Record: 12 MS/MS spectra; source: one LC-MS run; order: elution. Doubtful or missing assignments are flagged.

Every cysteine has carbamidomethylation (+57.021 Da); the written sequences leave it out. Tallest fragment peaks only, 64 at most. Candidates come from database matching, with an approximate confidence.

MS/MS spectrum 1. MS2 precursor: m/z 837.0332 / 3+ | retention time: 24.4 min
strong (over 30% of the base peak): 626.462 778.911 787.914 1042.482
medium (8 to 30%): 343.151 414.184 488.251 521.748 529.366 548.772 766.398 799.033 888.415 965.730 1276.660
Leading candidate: [Acetyl]-AASAAAASAAAASAASGS[Phospho]PGPGEGSAGGEK
Probability correct: 0.30
Also possible: [Acetyl]-AASAAAAS[Phospho]AAAASAASGSPGPGEGSAGGEK [0.10]; [Acetyl]-AASAAAASAAAASAAS[Phospho]GSPGPGEGSAGGEK [0.10]; [Acetyl]-AASAAAASAAAAS[Phospho]AASGSPGPGEGSAGGEK [0.05]
Observed mass: 2508.078 Da
Peak assignments under the best match: {"y_10": 888.415, "y_12 +PG": 1042.482, "y_12++": 521.748}

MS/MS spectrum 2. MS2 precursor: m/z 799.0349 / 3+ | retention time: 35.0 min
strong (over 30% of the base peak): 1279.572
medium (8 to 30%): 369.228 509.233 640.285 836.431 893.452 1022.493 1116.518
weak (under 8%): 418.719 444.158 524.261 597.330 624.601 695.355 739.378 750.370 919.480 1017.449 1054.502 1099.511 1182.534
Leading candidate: RPGGSS[Phospho]PLNAVPCEGPPGSEPPR
Probability correct: 0.70
Also possible: RPGGS[Phospho]SPLNAVPCEGPPGSEPPR [0.15]
Protein match: Protein PRRC2A (PRRC2A, P48634)
Species: Homo sapiens
Observed mass: 2394.083 Da
Peak assignments under the best match: {"y_3 +PPR": 369.228, "y_7": 739.378, "y_8 +P": 836.431, "y_8++": 418.719, "y_9 +G": 893.452, "y_10 +E": 1022.493, "y_11 +C": 1182.534, "y_12 +P": 1279.572, "y_12++": 640.285, "b_10": 1017.449, "b_10++": 509.233, "b_11 +V": 1116.518, "b_6-H3PO4": 524.261, "b_10-H3PO4": 919.480, "b_11-NH3": 1099.511, "PCEG internal": 444.158}

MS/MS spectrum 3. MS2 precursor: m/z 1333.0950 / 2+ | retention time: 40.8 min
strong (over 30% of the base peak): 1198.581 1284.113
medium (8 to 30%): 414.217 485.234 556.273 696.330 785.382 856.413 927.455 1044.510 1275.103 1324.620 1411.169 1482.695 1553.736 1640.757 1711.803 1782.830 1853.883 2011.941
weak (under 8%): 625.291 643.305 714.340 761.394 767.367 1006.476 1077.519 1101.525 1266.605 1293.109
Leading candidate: [Acetyl]-AASAAAASAAAASAASGS[Phospho]PGPGEGSAGGEKR
Probability correct: 0.85
Also possible: [Acetyl]-AASAAAASAAAASAAS[Phospho]GSPGPGEGSAGGEKR [0.10]
Precursor mass error: -0.8 ppm
Protein match: Transcription intermediary factor 1-beta (TRIM28, Q13263)
Species: Homo sapiens
Observed mass: 2664.175 Da
Peak assignments under the best match: {"y_8": 761.394, "y_11 +PGE": 1044.510, "y_12 +G": 1101.525, "y_13 +P": 1198.581, "b_6": 485.234, "b_7 +A": 556.273, "b_8 +S": 643.305, "b_9 +A": 714.340, "b_10 +A": 785.382, "b_11 +A": 856.413, "b_12 +A": 927.455, "y_15-H3PO4": 1324.620, "y_17-H3PO4": 1482.695, "y_18-H3PO4": 1553.736, "y_19-H3PO4": 1640.757, "y_20-H3PO4": 1711.803, "y_21-H3PO4": 1782.830, "y_22-H3PO4": 1853.883, "y_24-H3PO4": 2011.941, "y_24-H3PO4++": 1006.476, "y_26-H3PO4++": 1077.519, "b_8-H2O": 625.291, "b_9-H2O": 696.330, "b_10-H2O": 767.367, "parent-H3PO4++": 1284.113}

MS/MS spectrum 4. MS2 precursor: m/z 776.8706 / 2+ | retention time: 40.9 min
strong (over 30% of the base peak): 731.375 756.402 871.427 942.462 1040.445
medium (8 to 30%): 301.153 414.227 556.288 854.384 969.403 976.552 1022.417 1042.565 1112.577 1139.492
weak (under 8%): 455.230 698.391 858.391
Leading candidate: ALSAAVADSLTNS[Phospho]PR
Probability correct: 0.90
Also possible: ALSAAVADSLT[Phospho]NSPR [0.10]
Precursor mass error: -1.8 ppm
Protein match: Genetic suppressor element 1 (GSE1, Q14687)
Species: Homo sapiens
Observed mass: 1551.727 Da
Peak assignments under the best match: {"y_7": 854.384, "y_8 +D": 969.403, "y_9 +A": 1040.445, "y_10 +V": 1139.492, "b_5": 414.227, "y_4-H3PO4": 455.230, "y_5-H3PO4": 556.288, "y_7-H3PO4": 756.402, "y_8-H3PO4": 871.427, "y_9-H3PO4": 942.462, "y_9-H2O": 1022.417, "y_11-H3PO4": 1112.577}

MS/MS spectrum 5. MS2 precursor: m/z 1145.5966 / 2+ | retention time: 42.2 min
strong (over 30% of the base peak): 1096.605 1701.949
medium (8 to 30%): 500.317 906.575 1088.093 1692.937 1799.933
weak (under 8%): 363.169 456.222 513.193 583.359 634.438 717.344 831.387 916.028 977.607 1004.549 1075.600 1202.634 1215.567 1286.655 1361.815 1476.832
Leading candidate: NFTKPQDGDVIAPLIT[Phospho]PQKK
Probability correct: 0.90
Precursor mass error: +0.7 ppm
Protein match: Deoxynucleoside triphosphate triphosphohydrolase SAMHD1 (SAMHD1, Q9Y3Z3)
Species: Homo sapiens
Observed mass: 2289.179 Da
Peak assignments: {"y_4": 500.317, "y_8": 1004.549, "y_9 +A": 1075.600, "y_16": 1799.933, "b_3 +NFT": 363.169, "b_7": 831.387, "b_12": 1286.655, "y_5-H3PO4": 583.359, "y_8-H3PO4": 906.575, "y_9-H3PO4": 977.607, "y_13-H3PO4": 1361.815, "y_14-H3PO4": 1476.832, "y_16-H3PO4": 1701.949, "parent-H3PO4++": 1096.605, "PQDGD internal": 513.193}

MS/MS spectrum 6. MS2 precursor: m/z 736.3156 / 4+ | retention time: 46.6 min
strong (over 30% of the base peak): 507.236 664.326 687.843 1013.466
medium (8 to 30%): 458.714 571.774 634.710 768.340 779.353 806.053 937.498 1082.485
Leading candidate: SGGLQT[Phospho]PECLSREGS[Phospho]PIPHDPEFGSK
Probability correct: 0.30
Also possible: S[Phospho]GGLQTPECLSREGS[Phospho]PIPHDPEFGSK [0.10]; SGGLQTPECLS[Phospho]REGS[Phospho]PIPHDPEFGSK [0.05]; SGGLQT[Phospho]PECLS[Phospho]REGSPIPHDPEFGSK [0.05]
Observed mass: 2941.233 Da
Peak assignments under the best match: {"y_6": 664.326, "y_7 +D": 779.353, "y_8++ +H": 458.714, "y_9 +P": 1013.466, "y_9++": 507.236}

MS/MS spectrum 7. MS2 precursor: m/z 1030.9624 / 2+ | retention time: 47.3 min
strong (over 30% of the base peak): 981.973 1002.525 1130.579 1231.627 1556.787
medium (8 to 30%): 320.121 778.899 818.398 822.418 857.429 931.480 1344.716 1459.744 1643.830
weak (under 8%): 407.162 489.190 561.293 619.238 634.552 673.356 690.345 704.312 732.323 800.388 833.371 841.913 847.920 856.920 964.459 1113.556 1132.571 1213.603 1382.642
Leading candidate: SYS[Phospho]SPDITQAIQEEEKR
Probability correct: 0.90
Also possible: S[Phospho]YSSPDITQAIQEEEKR [0.05]
Precursor mass error: +0.1 ppm
Protein match: Ubiquitin carboxyl-terminal hydrolase 8 (USP8, P40818)
Species: Homo sapiens
Observed mass: 2059.910 Da
Peak assignments under the best match: {"y_4": 561.293, "y_5 +E": 690.345, "y_6 +Q": 818.398, "y_7 +I": 931.480, "y_8 +A": 1002.525, "y_9 +Q": 1130.579, "y_10 +T": 1231.627, "y_11 +I": 1344.716, "y_12 +D": 1459.744, "y_13 +P": 1556.787, "y_13++": 778.899, "y_14 +S": 1643.830, "y_14++": 822.418, "y_6-H2O": 800.388, "y_9-NH3": 1113.556, "y_10-H2O": 1213.603, "y_15-H3PO4++": 856.920, "b_3-H3PO4": 320.121, "b_4-H3PO4": 407.162, "b_6-H3PO4": 619.238, "b_7-H3PO4": 732.323, "b_8-H3PO4": 833.371, "parent-H3PO4++": 981.973}

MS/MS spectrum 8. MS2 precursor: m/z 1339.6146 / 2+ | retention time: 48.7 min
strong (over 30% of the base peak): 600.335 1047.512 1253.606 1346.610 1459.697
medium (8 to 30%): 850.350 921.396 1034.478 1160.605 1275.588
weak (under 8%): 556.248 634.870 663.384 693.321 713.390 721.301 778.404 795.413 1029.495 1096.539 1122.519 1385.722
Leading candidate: VDVYGRS[Phospho]HKPLPKGTM[Oxidation]METLS[Phospho]R
Probability correct: 0.20
Also possible: VDVY[Phospho]GRSHKPLPKGTM[Oxidation]METLS[Phospho]R [0.10]; VDVYGRS[Phospho]HKPLPKGTM[Oxidation]MET[Phospho]LSR [0.10]; VDVY[Phospho]GRSHKPLPKGTM[Oxidation]MET[Phospho]LSR [0.05]
Observed mass: 2677.215 Da
Peak assignments under the best match: {"y_4": 556.248, "y_11": 1346.610, "y_12 +L": 1459.697, "b_9": 1122.519}

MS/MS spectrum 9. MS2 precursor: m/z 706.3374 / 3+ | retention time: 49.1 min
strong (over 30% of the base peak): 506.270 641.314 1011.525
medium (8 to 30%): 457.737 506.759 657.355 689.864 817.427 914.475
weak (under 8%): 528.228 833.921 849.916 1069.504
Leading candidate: S[Phospho]ESLELPQAAPPQIYHEK
Probability correct: 0.55
Also possible: SES[Phospho]LELPQAAPPQIYHEK [0.35]
Protein match: Josephin-1 (JOSD1, Q15040)
Species: Homo sapiens
Observed mass: 2115.990 Da
Peak assignments under the best match: {"y_6": 817.427, "y_7 +P": 914.475, "y_7++": 457.737, "y_8 +P": 1011.525, "y_8++": 506.270, "y_12++": 689.864, "b_5-H3PO4": 528.228, "b_6-H3PO4": 641.314}

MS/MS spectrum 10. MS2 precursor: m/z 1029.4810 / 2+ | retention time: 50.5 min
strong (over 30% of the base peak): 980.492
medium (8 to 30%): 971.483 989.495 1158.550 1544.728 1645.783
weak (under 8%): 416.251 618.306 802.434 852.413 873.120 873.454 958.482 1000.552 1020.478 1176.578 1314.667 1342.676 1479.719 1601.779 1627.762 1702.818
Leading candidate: TRPGSFQS[Phospho]LSDALSDTPAK
Probability correct: 0.25
Also possible: TRPGS[Phospho]FQSLSDALSDTPAK [0.25]; TRPGSFQSLS[Phospho]DALSDTPAK [0.20]; T[Phospho]RPGSFQSLSDALSDTPAK [0.15]
Protein match: Spermatogenesis-defective protein 39 homolog (VIPAS39, Q9H9C1)
Species: Homo sapiens
Observed mass: 2056.947 Da
Peak assignments under the best match: {"y_4": 416.251, "y_6 +SD": 618.306, "y_8 +AL": 802.434, "y_13-H3PO4": 1314.667, "y_17-H3PO4": 1702.818, "b_11-H3PO4": 1158.550, "b_13-H3PO4": 1342.676, "b_15-H3PO4": 1544.728, "b_16-H3PO4": 1645.783, "parent-H3PO4++": 980.492, "parent-H2O++": 1020.478}

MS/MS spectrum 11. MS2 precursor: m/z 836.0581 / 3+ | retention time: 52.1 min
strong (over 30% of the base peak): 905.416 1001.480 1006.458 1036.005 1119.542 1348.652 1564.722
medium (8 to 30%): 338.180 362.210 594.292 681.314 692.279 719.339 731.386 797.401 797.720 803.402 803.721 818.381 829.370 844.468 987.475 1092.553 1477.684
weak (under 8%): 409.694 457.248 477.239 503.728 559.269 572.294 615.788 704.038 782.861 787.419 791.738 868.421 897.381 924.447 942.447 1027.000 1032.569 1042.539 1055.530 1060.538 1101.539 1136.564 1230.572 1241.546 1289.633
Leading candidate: HSLPS[Phospho]GLGLSETQITSHGFDNTK
Probability correct: 0.99
Precursor mass error: -0.5 ppm
Protein match: Arfaptin-1 (ARFIP1, P53367)
Species: Homo sapiens
Observed mass: 2505.152 Da
Peak assignments: {"y_3 +NTK": 362.210, "y_4 +D": 477.239, "y_6 +GF": 681.314, "y_7 +H": 818.381, "y_7++": 409.694, "y_8 +S": 905.416, "y_9 +T": 1006.458, "y_9++": 503.728, "y_10 +I": 1119.542, "y_12 +TQ": 1348.652, "y_13 +E": 1477.684, "y_14 +S": 1564.722, "y_14++": 782.861, "y_17++ +LGL": 924.447, "b_3 +HSL": 338.180, "b_8": 829.370, "b_9 +L": 942.447, "y_10-H2O": 1101.539, "y_11-NH3": 1230.572, "y_11-NH3++": 615.788, "y_19-H3PO4++": 987.475, "y_20-H3PO4++": 1036.005, "y_21-H3PO4++": 1092.553, "b_8-H3PO4": 731.386, "b_9-H3PO4": 844.468, "b_11-H3PO4": 1060.538, "b_12-H2O": 1241.546, "b_13-H3PO4": 1289.633, "parent-H3PO4+++": 803.402}

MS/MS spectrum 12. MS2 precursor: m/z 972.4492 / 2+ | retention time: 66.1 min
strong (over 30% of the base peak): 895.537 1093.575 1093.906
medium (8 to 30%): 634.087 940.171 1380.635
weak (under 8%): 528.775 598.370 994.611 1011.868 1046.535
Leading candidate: SDS[Phospho]QAS[Phospho]LTVPLSPQVVR
Probability correct: 0.10
Also possible: S[Phospho]DSQAS[Phospho]LTVPLSPQVVR [0.10]; S[Phospho]DSQASLT[Phospho]VPLSPQVVR [0.10]; SDSQAS[Phospho]LT[Phospho]VPLSPQVVR [0.10]
Observed mass: 1942.884 Da
Peak assignments under the best match: {"y_5": 598.370, "y_8 +PLS": 895.537, "y_9 +V": 994.611}

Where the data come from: The sample was taken from Homo sapiens. Sample conditions: strain: MV4-11; material: acute myeloid leukaemia cell line cells; health: acute myeloid leukaemia; treatment: cytarabine; dose: 2 µM; time: 6 h; extract: phosphopeptide enrichment (TiO2). Protein cleavage by trypsin. Measured on Q Exactive.